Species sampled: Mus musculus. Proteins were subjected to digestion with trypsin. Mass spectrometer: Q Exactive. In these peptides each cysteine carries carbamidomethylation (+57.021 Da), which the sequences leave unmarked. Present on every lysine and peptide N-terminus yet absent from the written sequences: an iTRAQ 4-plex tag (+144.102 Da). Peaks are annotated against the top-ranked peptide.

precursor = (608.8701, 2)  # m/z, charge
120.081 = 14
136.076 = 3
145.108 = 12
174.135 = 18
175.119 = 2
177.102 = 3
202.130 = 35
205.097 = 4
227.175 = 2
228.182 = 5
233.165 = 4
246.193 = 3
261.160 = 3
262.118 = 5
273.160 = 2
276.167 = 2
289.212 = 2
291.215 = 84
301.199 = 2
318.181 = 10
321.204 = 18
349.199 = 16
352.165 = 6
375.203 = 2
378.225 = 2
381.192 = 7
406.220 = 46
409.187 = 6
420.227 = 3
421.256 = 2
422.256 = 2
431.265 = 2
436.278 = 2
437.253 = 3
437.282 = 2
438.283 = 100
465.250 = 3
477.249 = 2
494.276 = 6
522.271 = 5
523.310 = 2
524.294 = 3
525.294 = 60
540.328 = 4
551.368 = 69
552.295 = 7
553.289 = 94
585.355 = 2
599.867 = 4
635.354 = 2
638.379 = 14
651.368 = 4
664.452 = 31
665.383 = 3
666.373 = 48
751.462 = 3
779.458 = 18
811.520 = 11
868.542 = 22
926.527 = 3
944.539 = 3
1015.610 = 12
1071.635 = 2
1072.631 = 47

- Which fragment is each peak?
  291.22: y1 +K | 438.28: y2 +F | 551.37: y3 +L | 664.45: y4 +I | 811.52: y5 +F | 868.54: y6 +G | 1015.61: y7 +F | 202.13: b1 +G | 349.20: b2 +F | 406.22: b3 +G | 553.29: b4 +F | 666.37: b5 +I | 779.46: b6 +L | 926.53: b7 +F | 421.26: y2-NH3 | 174.14: a1 | 321.20: a2 | 378.23: a3 | 525.29: a4 | 638.38: a5 | 751.46: a6 | 599.87: precursor-H2O(2+) | 177.10: FG-CO internal | 205.10: FG internal | 227.18: IL internal | 233.17: FI-CO internal | 261.16: FI internal | 318.18: GFI internal | 352.17: FGF internal | 431.27: GFIL internal | 465.25: FGFI internal | 120.08: imm. F | 145.11: cleaved tag

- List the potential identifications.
  GFGFILFK
Reliability: 0.99

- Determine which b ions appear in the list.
  b1, b2, b3, b4, b5, b6 and b7.

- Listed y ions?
  y1, y2, y3, y4, y5, y6 and y7.